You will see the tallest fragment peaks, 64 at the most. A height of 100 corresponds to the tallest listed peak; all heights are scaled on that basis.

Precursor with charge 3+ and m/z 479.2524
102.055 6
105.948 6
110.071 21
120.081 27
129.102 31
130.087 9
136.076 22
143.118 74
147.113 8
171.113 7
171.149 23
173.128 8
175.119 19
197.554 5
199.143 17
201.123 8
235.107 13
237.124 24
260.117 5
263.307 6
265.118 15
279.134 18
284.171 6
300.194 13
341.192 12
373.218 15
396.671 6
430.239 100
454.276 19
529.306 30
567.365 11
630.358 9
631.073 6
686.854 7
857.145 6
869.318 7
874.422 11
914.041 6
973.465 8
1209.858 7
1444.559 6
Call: VVTYVDETVGPTR
Match confidence: near certain, 99%
Modified residues: none; Elemental formula: C63H102N16O22; Monoisotopic mass: 1434.7355 Da; Mass error: -0.1 ppm; Bonds covered: 8 of 12; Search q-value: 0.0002; Stretches of unproven order: Y4-V5, D6-E7, P11-T12
Peak labels:
y1 175.12
y3 373.22
y4 430.24
y5 529.31
y6 630.36
y8 874.42
b2 199.14
b3 300.19
a2 171.15
Imm-E 102.06
Imm-Y 136.08

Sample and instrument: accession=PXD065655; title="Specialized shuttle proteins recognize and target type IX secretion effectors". The analysed material came from Flavobacterium johnsoniae. Recorded for this sample: strain: CJ1827 (streptomycin-resistant derivative of ATCC 17061); material: cell lysate; medium: Casitone Yeast Extract (CYE); extract: anti-GFP co-immunoprecipitation after DSSO cross-linking. Cleaved with trypsin. Instrument used: Q Exactive Plus. The software merged each recognised isotope cluster into one peak at charge 1.